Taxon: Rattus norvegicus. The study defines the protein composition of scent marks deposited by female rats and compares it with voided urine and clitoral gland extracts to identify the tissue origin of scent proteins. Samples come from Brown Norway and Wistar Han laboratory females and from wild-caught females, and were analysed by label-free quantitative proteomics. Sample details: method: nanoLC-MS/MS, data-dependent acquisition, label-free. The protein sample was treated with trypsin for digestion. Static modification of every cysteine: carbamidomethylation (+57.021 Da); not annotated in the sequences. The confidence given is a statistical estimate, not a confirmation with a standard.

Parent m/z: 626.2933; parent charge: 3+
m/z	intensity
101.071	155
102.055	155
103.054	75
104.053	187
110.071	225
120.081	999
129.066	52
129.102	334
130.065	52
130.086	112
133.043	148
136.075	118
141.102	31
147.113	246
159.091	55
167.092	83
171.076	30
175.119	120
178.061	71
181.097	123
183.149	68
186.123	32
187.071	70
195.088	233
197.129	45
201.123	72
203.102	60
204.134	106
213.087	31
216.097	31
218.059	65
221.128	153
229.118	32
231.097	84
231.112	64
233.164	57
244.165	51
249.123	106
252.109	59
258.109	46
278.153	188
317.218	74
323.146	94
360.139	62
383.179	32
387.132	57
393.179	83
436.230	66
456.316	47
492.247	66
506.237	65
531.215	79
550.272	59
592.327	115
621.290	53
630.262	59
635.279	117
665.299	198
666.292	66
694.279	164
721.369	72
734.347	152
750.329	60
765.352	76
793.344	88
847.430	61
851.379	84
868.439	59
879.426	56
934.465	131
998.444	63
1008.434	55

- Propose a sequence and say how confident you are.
  GHGALNDLTFTEEVDMK
Probability correct: 0.99

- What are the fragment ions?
  101.07 -> int GA-CO | 102.06 -> imm E | 104.05 -> imm M | 110.07 -> imm H | 120.08 -> imm F | 129.07 -> int GA | 129.10 -> y1-H2O+ | 130.09 -> y1-NH3+ | 147.11 -> y1+ | 167.09 -> a2+ | 195.09 -> b2+ | 201.12 -> int DL-CO | 203.10 -> int TE-CO | 213.09 -> int TE-H2O | 221.13 -> int TF-CO | 229.12 -> int DL | 231.10 -> int TE | 231.11 -> int TF-H2O | 249.12 -> int TF | 252.11 -> b3+ | 278.15 -> y2+ | 323.15 -> b4+ | 360.14 -> int TEE | 393.18 -> y3+ | 436.23 -> b5+ | 492.25 -> y4+ | 550.27 -> b6+ | 621.29 -> y5+ | 665.30 -> b7+ | 750.33 -> y6+ | 851.38 -> y7+ | 879.43 -> b9+ | 998.44 -> y8+

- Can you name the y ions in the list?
  y1, y2, y3, y4, y5, y6, y7 and y8.

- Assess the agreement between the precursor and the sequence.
  The error is -4.9 ppm, given a calculated m/z of 626.2964.

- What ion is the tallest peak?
  Ion: imm F. m/z: 120.081. Corresponds to the immonium ion of phenylalanine.

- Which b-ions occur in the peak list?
  b2, b3, b4, b5, b6, b7 and b9.